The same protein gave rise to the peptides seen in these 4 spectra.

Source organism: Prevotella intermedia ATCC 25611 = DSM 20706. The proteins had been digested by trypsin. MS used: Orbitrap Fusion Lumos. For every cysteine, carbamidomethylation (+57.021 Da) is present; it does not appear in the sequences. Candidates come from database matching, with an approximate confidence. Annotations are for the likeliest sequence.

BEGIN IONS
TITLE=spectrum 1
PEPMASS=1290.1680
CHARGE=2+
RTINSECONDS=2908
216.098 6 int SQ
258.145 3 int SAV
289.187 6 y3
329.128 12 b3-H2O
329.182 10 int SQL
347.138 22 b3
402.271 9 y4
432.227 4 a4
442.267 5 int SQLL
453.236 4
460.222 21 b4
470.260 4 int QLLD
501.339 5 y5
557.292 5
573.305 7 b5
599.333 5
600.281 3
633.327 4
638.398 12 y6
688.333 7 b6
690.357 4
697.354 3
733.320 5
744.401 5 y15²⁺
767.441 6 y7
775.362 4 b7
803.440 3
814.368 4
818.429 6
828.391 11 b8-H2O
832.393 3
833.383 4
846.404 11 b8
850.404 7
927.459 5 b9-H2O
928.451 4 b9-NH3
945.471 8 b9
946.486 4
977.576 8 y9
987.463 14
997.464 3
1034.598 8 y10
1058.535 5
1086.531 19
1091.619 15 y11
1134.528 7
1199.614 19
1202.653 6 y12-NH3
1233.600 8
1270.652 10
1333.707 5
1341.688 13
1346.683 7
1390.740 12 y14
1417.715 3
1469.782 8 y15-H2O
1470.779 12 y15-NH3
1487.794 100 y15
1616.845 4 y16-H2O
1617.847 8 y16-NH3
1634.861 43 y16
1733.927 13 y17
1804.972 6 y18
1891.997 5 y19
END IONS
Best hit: MSQLLDSAVFPGNQGGPLEHVIAAK (confidence 0.99)

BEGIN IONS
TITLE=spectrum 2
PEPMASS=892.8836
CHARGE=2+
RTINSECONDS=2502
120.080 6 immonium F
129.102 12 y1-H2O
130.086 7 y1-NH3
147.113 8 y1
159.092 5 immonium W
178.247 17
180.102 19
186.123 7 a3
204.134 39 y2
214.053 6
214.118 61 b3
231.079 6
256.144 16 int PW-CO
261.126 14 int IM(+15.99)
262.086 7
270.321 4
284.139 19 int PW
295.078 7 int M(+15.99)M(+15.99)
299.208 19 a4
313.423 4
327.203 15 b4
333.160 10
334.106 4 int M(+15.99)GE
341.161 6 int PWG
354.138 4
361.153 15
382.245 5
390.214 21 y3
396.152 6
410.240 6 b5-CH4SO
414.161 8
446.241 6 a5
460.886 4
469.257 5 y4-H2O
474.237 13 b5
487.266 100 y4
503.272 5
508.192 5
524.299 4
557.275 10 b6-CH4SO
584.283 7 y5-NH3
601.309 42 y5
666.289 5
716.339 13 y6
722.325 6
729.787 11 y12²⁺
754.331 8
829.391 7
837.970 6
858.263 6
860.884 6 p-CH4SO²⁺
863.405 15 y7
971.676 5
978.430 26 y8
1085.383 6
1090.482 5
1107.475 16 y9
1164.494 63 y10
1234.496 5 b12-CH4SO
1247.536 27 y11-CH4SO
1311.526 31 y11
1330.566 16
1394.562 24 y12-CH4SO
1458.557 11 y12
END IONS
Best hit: GGVIM(+15.99)M(+15.99)GEDFDNPWGK (confidence 0.99)

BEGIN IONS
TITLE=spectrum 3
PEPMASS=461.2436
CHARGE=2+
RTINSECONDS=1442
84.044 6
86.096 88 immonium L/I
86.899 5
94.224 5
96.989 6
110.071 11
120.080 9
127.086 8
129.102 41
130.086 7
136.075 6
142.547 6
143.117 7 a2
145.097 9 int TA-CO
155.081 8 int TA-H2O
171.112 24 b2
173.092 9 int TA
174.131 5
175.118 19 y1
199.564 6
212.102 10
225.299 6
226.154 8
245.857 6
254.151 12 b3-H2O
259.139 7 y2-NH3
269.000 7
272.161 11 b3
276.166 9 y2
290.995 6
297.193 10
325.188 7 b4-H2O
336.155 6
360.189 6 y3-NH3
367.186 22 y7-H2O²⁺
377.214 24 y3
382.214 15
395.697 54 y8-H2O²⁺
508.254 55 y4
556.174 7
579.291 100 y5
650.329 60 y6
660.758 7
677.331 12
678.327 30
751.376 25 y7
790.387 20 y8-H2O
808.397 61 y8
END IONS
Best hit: LGTAAMTTR (confidence 0.99)

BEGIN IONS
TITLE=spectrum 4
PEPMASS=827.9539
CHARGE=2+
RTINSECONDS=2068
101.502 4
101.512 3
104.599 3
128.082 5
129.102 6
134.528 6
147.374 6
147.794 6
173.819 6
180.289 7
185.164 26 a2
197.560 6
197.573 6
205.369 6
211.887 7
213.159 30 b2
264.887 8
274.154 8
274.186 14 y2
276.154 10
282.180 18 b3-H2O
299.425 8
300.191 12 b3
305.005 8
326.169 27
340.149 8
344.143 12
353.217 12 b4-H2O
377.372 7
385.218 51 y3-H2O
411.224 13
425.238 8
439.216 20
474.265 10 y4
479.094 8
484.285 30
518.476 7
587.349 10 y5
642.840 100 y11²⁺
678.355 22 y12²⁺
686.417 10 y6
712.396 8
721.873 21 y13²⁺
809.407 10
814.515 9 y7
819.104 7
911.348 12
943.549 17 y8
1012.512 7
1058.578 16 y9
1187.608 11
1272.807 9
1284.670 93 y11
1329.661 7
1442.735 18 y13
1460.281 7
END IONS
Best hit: VLSAPEDEKVIAEVR (confidence 0.99)

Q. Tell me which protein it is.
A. Serine hydroxymethyltransferase (glyA, A0A2G8I1R4).

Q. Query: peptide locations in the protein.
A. GGVIMMGEDFDNPWGK (229-244), MSQLLDSAVFPGNQGGPLEHVIAAK (254-278), LGTAAMTTR (372-380), VLSAPEDEKVIAEVR (397-411).

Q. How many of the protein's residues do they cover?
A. The covered part amounts to 65 of 426 residues (15%).